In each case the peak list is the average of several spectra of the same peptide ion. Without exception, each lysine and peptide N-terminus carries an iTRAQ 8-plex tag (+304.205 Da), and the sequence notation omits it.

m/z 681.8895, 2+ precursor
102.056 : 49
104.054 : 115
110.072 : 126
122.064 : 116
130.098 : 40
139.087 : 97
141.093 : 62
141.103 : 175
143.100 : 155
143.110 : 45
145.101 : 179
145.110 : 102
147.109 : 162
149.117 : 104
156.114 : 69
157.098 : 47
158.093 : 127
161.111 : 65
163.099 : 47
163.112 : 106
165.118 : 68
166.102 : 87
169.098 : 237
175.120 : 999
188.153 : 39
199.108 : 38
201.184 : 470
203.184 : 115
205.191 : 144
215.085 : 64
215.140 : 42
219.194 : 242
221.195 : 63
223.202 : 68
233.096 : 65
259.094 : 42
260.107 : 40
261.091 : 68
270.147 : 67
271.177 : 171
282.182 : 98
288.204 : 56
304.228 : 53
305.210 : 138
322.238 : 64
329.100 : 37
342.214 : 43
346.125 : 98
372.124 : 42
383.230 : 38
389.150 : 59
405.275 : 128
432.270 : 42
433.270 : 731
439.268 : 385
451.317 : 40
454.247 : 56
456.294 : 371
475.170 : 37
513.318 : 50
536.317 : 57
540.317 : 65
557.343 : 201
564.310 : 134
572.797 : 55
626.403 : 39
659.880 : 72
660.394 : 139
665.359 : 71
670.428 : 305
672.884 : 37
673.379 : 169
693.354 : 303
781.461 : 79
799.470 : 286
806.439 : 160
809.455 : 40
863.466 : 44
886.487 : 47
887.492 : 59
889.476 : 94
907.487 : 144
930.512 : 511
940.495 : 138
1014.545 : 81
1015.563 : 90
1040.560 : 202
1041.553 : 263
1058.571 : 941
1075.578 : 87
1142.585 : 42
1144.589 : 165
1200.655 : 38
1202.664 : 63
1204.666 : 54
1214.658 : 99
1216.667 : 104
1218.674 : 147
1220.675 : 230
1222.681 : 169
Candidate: QMEITPAIR
Estimated probability: 99%
PTMs: only the fixed ones; Chemical formula: C52[13C]7H103N16[15N]O17S; Calculated monoisotopic mass: 1361.7644 Da; Matched intensity: 50%; Protein: Ribosome-associated inhibitor A (raiA, P0AD49)
Annotation:
m/z 102.056: E immonium
m/z 104.054: M immonium
m/z 141.103: int(PA-28)
m/z 158.093: y1-17
m/z 169.098: int(PA)
m/z 175.120: y1
m/z 199.108: int(TP)
m/z 215.140: int(IT)
m/z 233.096: int(ME-28)
m/z 261.091: int(ME)
m/z 270.147: int(TPA)
m/z 271.177: y2-17
m/z 282.182: int(PAI)
m/z 288.204: y2
m/z 305.210: intact tag
m/z 342.214: y3-17
m/z 383.230: int(ITPA)
m/z 405.275: a1
m/z 433.270: b1
m/z 439.268: y4-17
m/z 456.294: y4
m/z 536.317: a2
m/z 540.317: y5-17
m/z 557.343: y5
m/z 564.310: b2
m/z 665.359: a3
m/z 670.428: y6
m/z 672.884: precursor-18^2
m/z 673.379: precursor-17^2
m/z 693.354: b3
m/z 781.461: y7-18
m/z 799.470: y7
m/z 806.439: b4
m/z 889.476: b5-18
m/z 907.487: b5
m/z 930.512: y8
m/z 1075.578: b7

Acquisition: organism=Escherichia coli. How were the ions fragmented? By HCD.